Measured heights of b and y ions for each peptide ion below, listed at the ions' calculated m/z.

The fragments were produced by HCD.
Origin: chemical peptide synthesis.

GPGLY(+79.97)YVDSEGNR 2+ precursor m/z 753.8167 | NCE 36
155.0815 (44) b2+
175.1190 (21) y1+
212.1030 (85) b3+
289.1619 (2) y2+
325.1870 (11) b4+
346.1833 (38) y3+
475.2259 (10) y4+
562.2579 (100) y5+
568.2167 (15) b5+
648.2688 (2) y10++
677.2849 (69) y6+
725.3060 (25) y12++
731.2800 (3) b6+
776.3533 (57) y7+
830.3484 (2) b7+
939.4166 (97) y8+
1182.4463 (82) y9+
1295.5304 (13) y10+
1352.5519 (39) y11+

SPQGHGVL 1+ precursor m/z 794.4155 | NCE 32
370.1721 (13) b4+
425.2507 (52) y4+
482.2722 (36) y5+
507.2310 (58) b5+
564.2525 (78) b6+
610.3307 (8) y6+
663.3209 (100) b7+
707.3835 (23) y7+

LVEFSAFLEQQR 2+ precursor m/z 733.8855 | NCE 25
175.1190 (11) y1+
213.1598 (100) b2+
303.1775 (16) y2+
342.2024 (68) b3+
410.7192 (2) y6++
431.2361 (36) y3+
446.2378 (1) y7++
489.2708 (16) b4+
489.7538 (3) y8++
560.2787 (72) y4+
563.2880 (6) y9++
576.3028 (11) b5+
627.8093 (17) y10++
647.3399 (16) b6+
673.3628 (71) y5+
677.3435 (8) y11++
794.4083 (11) b7+
820.4312 (90) y6+
891.4683 (59) y7+
907.4924 (7) b8+
978.5003 (85) y8+
1036.5350 (3) b9+
1125.5687 (60) y9+
1164.5935 (1) b10+
1254.6113 (69) y10+
1292.6521 (1) b11+
1353.6797 (3) y11+

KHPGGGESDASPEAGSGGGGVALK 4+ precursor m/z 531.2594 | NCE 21
147.1128 (8) y1+
260.1969 (4) y2+
266.1612 (8) b2+
272.6763 (4) y6++
301.1870 (8) y7++
329.6978 (21) y8++
331.2340 (8) y3+
332.1641 (8) b7++
373.2138 (33) y9++
375.6801 (6) b8++
401.7245 (17) y10++
417.1863 (13) b13+++
433.1936 (10) b9++
437.2431 (13) y11++
440.8654 (25) b14+++
459.8725 (37) b15+++
468.7121 (15) b10++
487.3239 (8) y5+
488.8832 (23) b16+++
507.8903 (4) b17+++
512.2281 (46) b11++
544.3453 (21) y6+
550.2908 (15) y13++
560.7545 (8) b12++
593.8068 (4) y14++
601.3668 (44) y7+
625.2758 (100) b13++
658.3882 (63) y8+
660.7944 (46) b14++
663.3209 (4) b7+
689.3051 (71) b15++
732.8211 (17) b16++
745.4203 (17) y9+
761.3318 (6) b17++
802.4418 (21) y10+
846.8641 (4) b20++
873.4789 (6) y11+
896.3983 (2) b21++
931.9168 (4) b22++
1023.4490 (4) b11+

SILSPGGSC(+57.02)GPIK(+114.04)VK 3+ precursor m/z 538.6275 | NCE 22
147.1128 (2) y1+
201.1234 (35) b2+
246.1812 (2) y2+
314.2074 (8) b3+
349.7316 (2) y5++
378.2423 (1) y6++
401.2395 (7) b4+
458.2577 (1) y7++
488.3191 (2) y3+
530.2844 (1) y9++
558.7952 (2) y10++
607.3215 (100) y11++
650.8375 (52) y12++
699.3672 (1) b8+
707.3796 (98) y13++
755.4774 (4) y6+
915.5081 (1) y7+

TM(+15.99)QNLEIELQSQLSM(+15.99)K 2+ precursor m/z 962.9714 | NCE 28
147.1128 (8) y1+
249.0903 (53) b2+
294.1482 (20) y2+
377.1489 (28) b3+
381.1802 (58) y3+
491.1919 (44) b4+
494.2643 (33) y4+
540.2737 (11) y9++
604.2759 (55) b5+
622.3229 (14) y5+
709.3549 (66) y6+
733.3185 (30) b6+
837.4135 (42) y7+
838.9298 (8) y14++
846.4026 (18) b7+
950.4976 (56) y8+
975.4452 (12) b8+
1079.5402 (100) y9+
1088.5293 (8) b9+
1192.6241 (83) y10+
1216.5878 (6) b10+
1321.6667 (81) y11+
1434.7509 (29) y12+
1544.7625 (3) b13+
1548.7938 (22) y13+
1676.8524 (12) y14+

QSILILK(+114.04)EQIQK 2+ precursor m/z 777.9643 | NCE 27
147.1128 (12) y1+
216.0979 (13) b2+
275.1714 (12) y2+
329.1819 (28) b3+
388.2554 (10) y3+
442.2660 (27) b4+
500.7929 (5) y7++
516.3140 (12) y4+
520.3110 (2) b8++
555.3501 (10) b5+
557.3350 (8) y8++
613.8770 (7) y9++
645.3566 (27) y5+
668.4341 (3) b6+
670.4190 (7) y10++
704.9116 (2) b11++
713.9351 (4) y11++
887.4945 (59) y6+
910.5720 (5) b7+
1000.5786 (100) y7+
1039.6146 (3) b8+
1113.6626 (57) y8+
1167.6732 (3) b9+
1226.7467 (40) y9+
1280.7572 (6) b10+
1339.8308 (8) y10+
1408.8158 (3) b11+
1426.8628 (3) y11+

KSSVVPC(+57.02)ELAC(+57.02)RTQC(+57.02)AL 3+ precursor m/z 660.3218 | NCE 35
132.1019 (60) y1+
203.1390 (31) y2+
216.1343 (8) b2+
299.6816 (4) b6++
363.1697 (14) y3+
402.2347 (24) b4+
444.2182 (3) b8++
501.3031 (100) b5+
598.3559 (8) b6+
694.3447 (4) b12++
744.8685 (5) b13++
748.3770 (8) y6+
758.3865 (18) b7+
808.8978 (18) b14++
887.4291 (61) b8+
888.9131 (7) b15++
908.4077 (46) y7+
924.4317 (8) b16++
979.4448 (56) y8+
1000.5132 (8) b9+
1092.5288 (11) y9+
1221.5714 (6) y10+

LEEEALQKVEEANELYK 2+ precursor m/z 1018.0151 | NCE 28
147.1128 (19) y1+
243.1339 (28) b2+
310.1761 (92) y2+
372.1765 (23) b3+
423.2602 (35) y3+
501.2191 (22) b4+
552.3028 (12) y4+
572.2562 (56) b5+
666.3457 (25) y5+
685.3403 (52) b6+
732.3907 (6) y12++
737.3828 (45) y6+
742.3674 (15) b13++
767.9092 (41) y13++
806.8887 (63) b14++
813.3989 (41) b7+
832.4305 (34) y14++
863.4307 (13) b15++
866.4254 (43) y7+
896.9518 (70) y15++
941.4938 (19) b8+
944.9623 (5) b16++
961.4731 (18) y16++
995.4680 (89) y8+
1040.5623 (64) b9+
1094.5364 (100) y9+
1169.6049 (26) b10+
1222.6313 (93) y10+
1298.6475 (21) b11+
1350.6899 (58) y11+
1369.6846 (10) b12+
1463.7740 (29) y12+
1483.7275 (5) b13+
1534.8112 (12) y13+
1612.7700 (11) b14+
1725.8541 (5) b15+

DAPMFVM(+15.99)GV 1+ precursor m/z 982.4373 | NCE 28
284.1241 (18) b3+
322.1431 (44) y3+
415.1646 (27) b4+
421.2115 (33) y4+
562.2330 (54) b5+
568.2800 (19) y5+
661.3014 (39) b6+
699.3204 (3) y6+
796.3732 (100) y7+
808.3368 (18) b7+
865.3583 (4) b8+
867.4103 (3) y8+